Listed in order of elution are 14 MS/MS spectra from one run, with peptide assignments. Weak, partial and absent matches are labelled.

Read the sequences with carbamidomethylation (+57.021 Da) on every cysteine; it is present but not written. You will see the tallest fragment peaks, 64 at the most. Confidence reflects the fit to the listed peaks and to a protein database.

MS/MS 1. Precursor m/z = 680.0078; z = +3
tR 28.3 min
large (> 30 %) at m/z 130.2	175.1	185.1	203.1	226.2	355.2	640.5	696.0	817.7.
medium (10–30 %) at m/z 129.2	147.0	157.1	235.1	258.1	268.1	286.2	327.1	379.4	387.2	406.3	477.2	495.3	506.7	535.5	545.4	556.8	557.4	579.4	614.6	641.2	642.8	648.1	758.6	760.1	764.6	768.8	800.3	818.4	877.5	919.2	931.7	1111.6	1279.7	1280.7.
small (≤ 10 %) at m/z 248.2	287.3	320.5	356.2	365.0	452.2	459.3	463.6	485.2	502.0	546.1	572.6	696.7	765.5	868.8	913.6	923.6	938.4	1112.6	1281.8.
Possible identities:
#1 TTTTPQEPAPHITGEATGTK (0.99)
Peak annotations: 817.7 is y(16)(2+) | 175.1 is a(2) | 203.1 is b(2) | 640.5 is y(13)(2+) | 130.2 is y(1)-NH3 | 696.0 is y(14)-H2O(2+) | 185.1 is b(2)-H2O | 1111.6 is y(11) | 1279.7 is y(13) | 286.2 is b(3)-H2O | 760.1 is y(15)-H2O(2+) | 1280.7 is y(13) 13C | 877.5 is y(9) | 387.2 is b(4)-H2O | 129.2 is y(1)-H2O | 406.3 is y(4) | 477.2 is y(5) | 147.0 is y(1) | 248.2 is y(2) | 572.6 is b(11)-H2O(2+) | 459.3 is y(5)-H2O | 1112.6 is y(11) 13C

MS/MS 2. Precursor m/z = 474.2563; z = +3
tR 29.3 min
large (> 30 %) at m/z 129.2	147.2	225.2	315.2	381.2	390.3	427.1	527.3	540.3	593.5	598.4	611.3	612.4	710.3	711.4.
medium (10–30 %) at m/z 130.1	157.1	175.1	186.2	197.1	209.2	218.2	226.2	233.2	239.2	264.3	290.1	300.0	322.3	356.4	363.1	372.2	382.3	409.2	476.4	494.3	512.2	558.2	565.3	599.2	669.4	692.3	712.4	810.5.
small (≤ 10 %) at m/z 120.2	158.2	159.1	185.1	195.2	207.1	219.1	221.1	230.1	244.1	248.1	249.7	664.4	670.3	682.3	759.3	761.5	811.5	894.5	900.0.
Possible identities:
#1 HSSDLAVLAHTAAK (0.99)
Peak annotations: 611.3 is b(6) | 598.4 is y(6) | 527.3 is y(5) | 540.3 is b(5) | 129.2 is y(1)-H2O | 147.2 is y(1) | 427.1 is b(4) | 711.4 is y(7) | 593.5 is b(12)-H2O(2+) | 710.3 is b(7) | 225.2 is b(2) | 390.3 is y(4) | 612.4 is b(6) 13C | 264.3 is y(5)(2+) | 356.4 is y(7)(2+) | 218.2 is y(2) | 512.2 is a(5) | 409.2 is b(4)-H2O | 197.1 is a(2) | 712.4 is y(7) 13C | 692.3 is b(7)-H2O | 810.5 is y(8) | 599.2 is y(6) 13C | 207.1 is b(2)-H2O | 894.5 is b(9) | 811.5 is y(8) 13C

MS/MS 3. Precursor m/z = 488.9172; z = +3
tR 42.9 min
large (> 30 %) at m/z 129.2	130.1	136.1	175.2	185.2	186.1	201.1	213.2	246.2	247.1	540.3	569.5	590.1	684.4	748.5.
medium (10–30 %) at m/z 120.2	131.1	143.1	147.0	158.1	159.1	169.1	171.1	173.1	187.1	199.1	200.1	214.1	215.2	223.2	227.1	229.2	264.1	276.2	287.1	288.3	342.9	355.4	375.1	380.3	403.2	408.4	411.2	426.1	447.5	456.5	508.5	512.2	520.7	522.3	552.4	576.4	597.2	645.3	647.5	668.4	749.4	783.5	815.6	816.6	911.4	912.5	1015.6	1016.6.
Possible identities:
#1 TGQYSIFKEYTK (0.99)
Peak annotations: 540.3 is y(4) | 129.2 is y(1)-H2O | 136.1 is Imm-Y | 590.1 is y(9)(2+) | 147.0 is y(1) | 815.6 is y(6) | 159.1 is b(2) | 1015.6 is y(8) | 522.3 is y(4)-H2O | 668.4 is y(5) | 411.2 is y(3) | 508.5 is y(8)(2+) | 816.6 is y(6) 13C | 1016.6 is y(8) 13C | 287.1 is b(3) | 120.2 is Imm-F | 408.4 is y(6)(2+)

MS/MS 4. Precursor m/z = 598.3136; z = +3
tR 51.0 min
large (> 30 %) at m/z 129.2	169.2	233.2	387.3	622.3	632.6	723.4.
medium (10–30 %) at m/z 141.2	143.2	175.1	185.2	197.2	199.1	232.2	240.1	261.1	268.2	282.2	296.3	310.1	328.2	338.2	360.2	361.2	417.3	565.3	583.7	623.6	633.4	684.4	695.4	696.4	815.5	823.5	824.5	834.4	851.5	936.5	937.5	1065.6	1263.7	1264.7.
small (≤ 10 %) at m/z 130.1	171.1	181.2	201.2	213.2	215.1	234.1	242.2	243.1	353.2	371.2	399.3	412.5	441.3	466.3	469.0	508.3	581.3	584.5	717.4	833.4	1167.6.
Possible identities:
#1 M[Oxidation]LVGIPTEIKNNEYR (0.99)
Peak annotations: 632.6 is y(10)(2+) | 233.2 is a(2) | 695.4 is y(5) | 1263.7 is y(10) | 823.5 is y(6) or y(14)(2+) | 261.1 is b(2) | 338.2 is y(2) | 360.2 is b(3) | 175.1 is y(1) | 417.3 is b(4) | 936.5 is y(7) | 1264.7 is y(10) 13C | 1065.6 is y(8) | 583.7 is y(9)(2+) | 696.4 is y(5) 13C | 937.5 is y(7) 13C | 243.1 is b(2)-H2O | 717.4 is y(12)(2+) | 399.3 is b(4)-H2O | 412.5 is y(6)(2+) | 469.0 is y(7)(2+) | 581.3 is y(4)

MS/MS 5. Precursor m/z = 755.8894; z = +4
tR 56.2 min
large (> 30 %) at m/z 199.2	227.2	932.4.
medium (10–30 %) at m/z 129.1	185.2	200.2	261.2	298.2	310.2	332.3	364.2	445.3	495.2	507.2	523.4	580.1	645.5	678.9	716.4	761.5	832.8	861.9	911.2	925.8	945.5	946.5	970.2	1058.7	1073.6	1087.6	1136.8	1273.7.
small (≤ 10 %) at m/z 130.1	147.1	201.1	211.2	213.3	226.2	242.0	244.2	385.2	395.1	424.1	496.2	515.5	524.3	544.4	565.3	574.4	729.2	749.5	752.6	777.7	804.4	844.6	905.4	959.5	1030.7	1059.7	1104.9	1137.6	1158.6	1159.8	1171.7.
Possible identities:
#1 ILAEANHPLVIQAETM[Oxidation]DAGADKAAELANK (0.99)
Peak annotations: 199.2 is a(2) | 932.4 is y(27)(3+) or b(17)(2+) | 227.2 is b(2) | 261.2 is y(2) | 1058.7 is b(10) | 129.1 is y(1)-H2O | 1136.8 is y(22)(2+) | 1273.7 is y(13) | 1087.6 is y(11) | 445.3 is y(4) | 580.1 is y(12)(2+) | 716.4 is y(7) | 761.5 is y(15)(2+) | 645.5 is y(6) | 861.9 is y(17)(2+) | 332.3 is y(3) | 970.2 is y(28)(3+) | 298.2 is b(3) | 925.8 is y(18)(2+) | 147.1 is y(1) | 749.5 is b(7) | 959.5 is y(9) or b(9) | 1030.7 is y(10) or a(10) | 244.2 is y(2)-NH3 | 574.4 is y(5) | 1158.6 is y(12) | 844.6 is y(8) | 1171.7 is b(11) | 1059.7 is b(10) 13C | 544.4 is y(11)(2+)

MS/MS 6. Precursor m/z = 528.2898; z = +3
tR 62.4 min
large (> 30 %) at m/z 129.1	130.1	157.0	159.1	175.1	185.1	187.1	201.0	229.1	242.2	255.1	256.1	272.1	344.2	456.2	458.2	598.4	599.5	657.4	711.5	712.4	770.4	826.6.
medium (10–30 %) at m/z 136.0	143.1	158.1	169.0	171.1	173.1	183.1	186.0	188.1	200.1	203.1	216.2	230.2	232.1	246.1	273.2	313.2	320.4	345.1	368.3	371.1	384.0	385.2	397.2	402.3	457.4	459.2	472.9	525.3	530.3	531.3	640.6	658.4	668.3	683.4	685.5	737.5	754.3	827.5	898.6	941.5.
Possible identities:
#1 GALVADSAGALQASVPR (0.99)
Peak annotations: 242.2 is b(3) | 272.1 is y(2) | 175.1 is y(1) | 657.4 is y(6) | 458.2 is y(4) | 770.4 is y(7) | 129.1 is b(2) | 898.6 is y(9) | 658.4 is y(6) 13C | 459.2 is y(4) 13C | 685.5 is b(8) | 371.1 is y(3)

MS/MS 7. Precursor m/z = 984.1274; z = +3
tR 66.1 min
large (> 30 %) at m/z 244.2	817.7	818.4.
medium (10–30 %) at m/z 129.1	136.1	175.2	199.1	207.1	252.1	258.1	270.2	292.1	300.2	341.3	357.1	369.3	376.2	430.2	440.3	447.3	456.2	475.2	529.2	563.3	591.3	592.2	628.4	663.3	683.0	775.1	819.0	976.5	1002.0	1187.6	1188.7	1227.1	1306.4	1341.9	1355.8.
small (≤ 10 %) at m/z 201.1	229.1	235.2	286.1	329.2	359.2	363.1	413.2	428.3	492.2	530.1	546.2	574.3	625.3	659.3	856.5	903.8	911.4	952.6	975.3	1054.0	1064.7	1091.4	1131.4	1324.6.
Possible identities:
#1 AYGAEVVVCPTAVPPDHPDSYYSVSNR (0.99)
Peak annotations: 817.7 is y(14)(2+) | 292.1 is b(3) | 136.1 is Imm-Y | 175.2 is y(1) | 591.3 is b(6) | 1187.6 is y(10) | 207.1 is a(2) | 475.2 is y(4) | 563.3 is a(6) | 376.2 is y(3) | 1188.7 is y(10) 13C | 235.2 is b(2) | 359.2 is y(3)-NH3 | 492.2 is b(5) | 659.3 is b(13)(2+) | 1131.4 is y(20)(2+) | 975.3 is y(8) | 1324.6 is y(11) | 363.1 is b(4)

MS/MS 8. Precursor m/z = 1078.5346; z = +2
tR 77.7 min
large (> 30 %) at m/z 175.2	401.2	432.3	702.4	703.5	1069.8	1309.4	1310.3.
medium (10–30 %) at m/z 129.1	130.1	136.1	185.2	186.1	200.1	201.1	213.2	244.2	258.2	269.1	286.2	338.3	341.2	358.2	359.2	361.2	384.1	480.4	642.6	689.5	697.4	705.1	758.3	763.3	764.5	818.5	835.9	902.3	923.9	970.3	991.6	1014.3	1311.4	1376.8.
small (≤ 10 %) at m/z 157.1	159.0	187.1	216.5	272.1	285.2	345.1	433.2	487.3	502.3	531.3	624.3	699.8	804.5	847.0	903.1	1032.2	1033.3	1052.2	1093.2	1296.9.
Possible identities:
#1 ERDPQAPVEELEFEAAIGR (0.90)
Peak annotations: 1069.8 is precursor-H2O(2+) | 175.2 is y(1) | 401.2 is b(3) | 1014.3 is y(18)(2+) | 697.4 is b(6) | 258.2 is a(2) | 763.3 is y(7) | 384.1 is b(3)-NH3 | 286.2 is b(2) | 480.4 is b(4)-H2O | 269.1 is b(2)-NH3 | 345.1 is y(3) | 487.3 is y(5) | 157.1 is y(1)-H2O

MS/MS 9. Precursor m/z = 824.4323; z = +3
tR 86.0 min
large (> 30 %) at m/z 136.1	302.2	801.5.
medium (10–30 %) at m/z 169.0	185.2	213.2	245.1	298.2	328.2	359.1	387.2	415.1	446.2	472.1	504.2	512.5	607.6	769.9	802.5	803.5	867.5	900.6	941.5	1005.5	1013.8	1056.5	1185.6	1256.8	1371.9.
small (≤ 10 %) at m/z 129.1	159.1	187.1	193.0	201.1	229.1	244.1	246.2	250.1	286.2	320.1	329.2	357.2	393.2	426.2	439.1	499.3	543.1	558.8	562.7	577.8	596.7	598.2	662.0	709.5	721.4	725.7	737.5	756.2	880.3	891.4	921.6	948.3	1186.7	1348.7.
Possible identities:
#1 VRPGDVIIAMASSGLHSNGYSLAR (0.90)
Peak annotations: 136.1 is Imm-Y | 867.5 is y(8) | 1013.8 is b(20)(2+) | 446.2 is y(4) | 359.1 is y(3) | 393.2 is b(4)-NH3 | 229.1 is y(2)-NH3 | 921.6 is b(9) | 737.5 is b(7) | 1348.7 is y(13)

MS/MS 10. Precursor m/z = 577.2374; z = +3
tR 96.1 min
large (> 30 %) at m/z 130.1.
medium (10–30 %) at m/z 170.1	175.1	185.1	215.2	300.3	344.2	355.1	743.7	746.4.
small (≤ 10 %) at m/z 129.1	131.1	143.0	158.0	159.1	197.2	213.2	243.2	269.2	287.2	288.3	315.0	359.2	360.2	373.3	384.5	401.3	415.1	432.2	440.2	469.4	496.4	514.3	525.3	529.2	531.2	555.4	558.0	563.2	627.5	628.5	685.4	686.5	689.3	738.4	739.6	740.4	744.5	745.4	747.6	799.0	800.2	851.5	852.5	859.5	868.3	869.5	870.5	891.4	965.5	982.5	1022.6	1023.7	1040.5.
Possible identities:
#1 DYDEYGYEFGTAGSR (0.90)
Peak annotations: 175.1 is y(1)

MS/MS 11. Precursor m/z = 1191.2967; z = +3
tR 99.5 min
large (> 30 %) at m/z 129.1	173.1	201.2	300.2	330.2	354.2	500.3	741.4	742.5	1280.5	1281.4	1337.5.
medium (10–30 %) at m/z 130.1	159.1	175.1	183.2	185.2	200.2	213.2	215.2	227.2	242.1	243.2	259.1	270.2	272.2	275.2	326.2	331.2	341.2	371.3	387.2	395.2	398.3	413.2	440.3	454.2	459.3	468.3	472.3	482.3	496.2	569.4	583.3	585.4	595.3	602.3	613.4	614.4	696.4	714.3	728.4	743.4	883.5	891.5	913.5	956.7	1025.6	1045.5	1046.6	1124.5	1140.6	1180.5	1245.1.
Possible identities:
#1 AEELGLTWLAEIGAHGVVAGPDSTLQSQPANAIKK (0.90)
Peak annotations: 201.2 is b(2) | 330.2 is b(3) | 741.4 is y(7) | 129.1 is y(1)-H2O | 173.1 is a(2) | 500.3 is b(5) | 742.5 is y(7) 13C | 1280.5 is y(26)(2+) | 482.3 is b(5)-H2O | 371.3 is y(7)(2+) or y(3)-NH3 | 613.4 is b(6) | 459.3 is y(4) | 714.3 is b(7) | 472.3 is a(5) | 275.2 is y(2) | 913.5 is y(18)(2+) | 595.3 is b(6)-H2O | 696.4 is b(7)-H2O | 1180.5 is y(24)(2+) | 183.2 is b(2)-H2O | 159.1 is Imm-W | 1245.1 is y(25)(2+) or b(25)(2+) | 956.7 is y(9)

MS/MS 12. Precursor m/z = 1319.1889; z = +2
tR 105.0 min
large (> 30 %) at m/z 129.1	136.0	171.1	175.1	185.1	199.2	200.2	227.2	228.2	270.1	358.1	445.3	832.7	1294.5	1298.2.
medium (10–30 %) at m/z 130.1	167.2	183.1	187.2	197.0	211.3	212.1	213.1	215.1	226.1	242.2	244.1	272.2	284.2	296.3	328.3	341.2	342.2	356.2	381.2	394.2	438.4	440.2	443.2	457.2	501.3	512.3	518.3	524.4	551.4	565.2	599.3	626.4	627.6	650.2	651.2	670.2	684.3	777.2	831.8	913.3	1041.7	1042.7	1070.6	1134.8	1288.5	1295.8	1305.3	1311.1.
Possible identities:
#1 IITSPSFGGDRVLAAILFEQTMDR (0.90)
Peak annotations: 175.1 is y(1) | 227.2 is b(2) | 199.2 is a(2) | 1294.5 is y(11) | 650.2 is y(5) | 831.8 is y(14)(2+) | 328.3 is b(3) | 599.3 is b(6) | 512.3 is b(5)

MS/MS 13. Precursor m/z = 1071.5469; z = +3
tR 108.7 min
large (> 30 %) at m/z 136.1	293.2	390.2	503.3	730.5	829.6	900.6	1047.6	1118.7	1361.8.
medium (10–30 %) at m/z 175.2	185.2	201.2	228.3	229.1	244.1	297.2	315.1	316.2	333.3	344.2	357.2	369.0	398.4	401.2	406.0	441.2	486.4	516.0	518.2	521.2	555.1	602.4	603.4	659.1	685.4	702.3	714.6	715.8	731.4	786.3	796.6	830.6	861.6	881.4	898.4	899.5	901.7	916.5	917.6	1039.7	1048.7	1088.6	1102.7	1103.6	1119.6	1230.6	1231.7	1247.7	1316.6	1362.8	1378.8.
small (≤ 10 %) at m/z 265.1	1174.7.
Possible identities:
#1 NTAGVEPGSTVAVIGCGGVGLACVQGARLAGASR (0.60)
Peak annotations: 390.2 is y(4) | 730.5 is y(7) | 315.1 is y(3)-H2O | 1316.6 is y(13) | 401.2 is y(8)(2+) | 731.4 is y(7) 13C | 175.2 is y(1) | 659.1 is y(13)(2+) | 244.1 is y(2)-H2O | 786.3 is b(17)(2+) | 881.4 is y(28)(3+) | 344.2 is b(4) | 333.3 is y(3)

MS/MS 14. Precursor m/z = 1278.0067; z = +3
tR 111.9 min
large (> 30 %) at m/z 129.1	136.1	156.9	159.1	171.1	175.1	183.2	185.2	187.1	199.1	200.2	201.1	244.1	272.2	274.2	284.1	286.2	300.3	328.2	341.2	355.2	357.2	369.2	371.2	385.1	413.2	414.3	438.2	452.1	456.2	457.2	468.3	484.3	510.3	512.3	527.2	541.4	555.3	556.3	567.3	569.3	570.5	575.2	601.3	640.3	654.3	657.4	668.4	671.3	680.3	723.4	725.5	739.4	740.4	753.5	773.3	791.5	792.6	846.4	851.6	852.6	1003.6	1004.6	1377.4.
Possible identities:
#1 VVGDLALALVGAGITAEEFAEDPAKYDIPDSVIGFLR (0.90)
Peak annotations: 175.1 is y(1) | 1003.6 is y(9) | 371.2 is b(4) | 791.5 is y(7) | 1377.4 is y(25)(2+) | 171.1 is a(2) | 852.6 is b(9) | 668.4 is b(7) | 555.3 is b(6) | 739.4 is b(8) | 1004.6 is y(9) 13C | 484.3 is b(5) | 136.1 is Imm-Y | 792.6 is y(7) 13C

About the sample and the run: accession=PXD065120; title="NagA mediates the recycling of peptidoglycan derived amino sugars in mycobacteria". The sample is from Mycolicibacterium smegmatis. Experimental condition: material: whole cells; medium: Middlebrook 7H9; time: mid-exponential phase (OD600 0.8); genotype: wild type. Proteins were proteolysed with trypsin. Instrument | Orbitrap Fusion. Fragment tolerance: 0.5 m/z.